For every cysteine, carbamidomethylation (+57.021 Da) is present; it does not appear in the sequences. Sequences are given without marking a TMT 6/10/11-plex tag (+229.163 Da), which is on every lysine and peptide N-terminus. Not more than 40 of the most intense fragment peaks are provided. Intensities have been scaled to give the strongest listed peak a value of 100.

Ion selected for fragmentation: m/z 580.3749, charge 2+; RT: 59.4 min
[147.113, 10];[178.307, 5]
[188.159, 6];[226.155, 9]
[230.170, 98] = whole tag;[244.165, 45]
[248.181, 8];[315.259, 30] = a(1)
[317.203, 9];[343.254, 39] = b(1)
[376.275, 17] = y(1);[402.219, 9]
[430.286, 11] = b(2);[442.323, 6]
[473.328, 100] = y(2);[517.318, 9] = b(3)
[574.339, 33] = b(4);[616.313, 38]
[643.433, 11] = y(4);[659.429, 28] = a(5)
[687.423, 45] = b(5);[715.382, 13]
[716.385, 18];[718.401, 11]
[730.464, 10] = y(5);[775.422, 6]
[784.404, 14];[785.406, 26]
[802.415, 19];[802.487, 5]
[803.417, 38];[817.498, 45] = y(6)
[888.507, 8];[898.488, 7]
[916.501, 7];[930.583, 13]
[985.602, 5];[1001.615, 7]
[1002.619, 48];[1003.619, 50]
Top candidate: ISSGLPK (99%)
Mods: only the fixed ones
Precursor error: -2.2 ppm
Intensity explained: 52%
Cleavages seen: 6 of 6
Protein: Aconitate hydratase, mitochondrial (Aco2, Q99KI0)
Protein positions: 111-117
Measured neutral mass: 1158.735 Da

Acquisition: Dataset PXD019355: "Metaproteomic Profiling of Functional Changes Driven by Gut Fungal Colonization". The sample is from Mus musculus. Conditions of this sample: material: jejunal tissue. The protease used was trypsin. The instrument was Orbitrap Fusion Lumos, and the fragmentation method was HCD.